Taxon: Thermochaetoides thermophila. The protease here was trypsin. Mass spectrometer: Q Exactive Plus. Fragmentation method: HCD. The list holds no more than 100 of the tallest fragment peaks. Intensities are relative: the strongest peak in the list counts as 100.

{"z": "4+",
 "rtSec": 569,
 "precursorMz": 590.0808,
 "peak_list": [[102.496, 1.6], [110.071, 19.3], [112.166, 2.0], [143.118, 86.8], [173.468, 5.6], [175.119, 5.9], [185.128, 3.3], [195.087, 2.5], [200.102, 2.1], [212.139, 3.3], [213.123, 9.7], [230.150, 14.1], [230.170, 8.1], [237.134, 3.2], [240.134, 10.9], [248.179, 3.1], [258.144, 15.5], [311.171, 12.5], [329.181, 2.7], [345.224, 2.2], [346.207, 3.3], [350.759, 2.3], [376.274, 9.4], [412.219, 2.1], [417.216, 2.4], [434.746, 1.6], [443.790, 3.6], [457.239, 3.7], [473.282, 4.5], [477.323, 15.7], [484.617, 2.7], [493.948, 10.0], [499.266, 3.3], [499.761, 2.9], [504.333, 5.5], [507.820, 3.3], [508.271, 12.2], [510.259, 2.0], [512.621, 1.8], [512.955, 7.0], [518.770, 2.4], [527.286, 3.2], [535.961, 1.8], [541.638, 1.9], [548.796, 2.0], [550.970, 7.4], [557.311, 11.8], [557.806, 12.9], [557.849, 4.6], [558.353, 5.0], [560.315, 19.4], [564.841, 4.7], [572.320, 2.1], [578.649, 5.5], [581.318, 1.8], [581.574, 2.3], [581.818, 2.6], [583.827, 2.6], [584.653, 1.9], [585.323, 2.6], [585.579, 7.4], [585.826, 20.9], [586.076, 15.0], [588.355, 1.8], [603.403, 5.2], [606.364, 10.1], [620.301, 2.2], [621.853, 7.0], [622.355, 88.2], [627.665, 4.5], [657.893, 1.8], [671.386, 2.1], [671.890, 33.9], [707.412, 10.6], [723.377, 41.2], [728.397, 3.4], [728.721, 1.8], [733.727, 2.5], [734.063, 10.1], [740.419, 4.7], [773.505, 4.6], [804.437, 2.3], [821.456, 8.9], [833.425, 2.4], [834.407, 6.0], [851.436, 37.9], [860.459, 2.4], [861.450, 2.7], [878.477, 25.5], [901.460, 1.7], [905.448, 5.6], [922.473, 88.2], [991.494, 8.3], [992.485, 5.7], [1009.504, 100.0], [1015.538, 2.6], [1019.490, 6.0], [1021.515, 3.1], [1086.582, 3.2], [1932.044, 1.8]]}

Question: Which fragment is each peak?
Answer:
376.274: y1 +K(tmt)
477.323: y2 +T
606.364: y3 +E
707.412: y4 +T
821.456: y5 +N
878.477: y6 +G
1015.538: y7 +H
508.271: y7++
557.806: y8++ +V
350.759: b2++ +(tmt)-IK(tmt)
443.790: b4++ +GE
507.820: b5++ +Q
564.841: b6++ +N
622.355: b7++ +D
671.890: b8++ +V
740.419: b9++ +H
493.948: b9+++
512.955: b10+++ +G
550.970: b11+++ +N
584.653: b12+++ +T
627.665: b13+++ +E
588.355: y3-H2O
804.437: y5-NH3
860.459: y6-H2O
861.450: y6-NH3
499.266: y7-H2O++
499.761: y7-NH3++
548.796: y8-H2O++
585.579: precursor-H2O++++
585.826: precursor-NH3++++
110.071: imm. H
230.170: cleaved tag
586.076: precursor-NH3++++ M+1

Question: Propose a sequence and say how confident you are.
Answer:
* (tmt)-IK(tmt)GEQNDVHGNTETK(tmt), 0.99

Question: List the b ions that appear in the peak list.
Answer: b2, b4, b5, b6, b7, b8, b9, b10, b11, b12 and b13.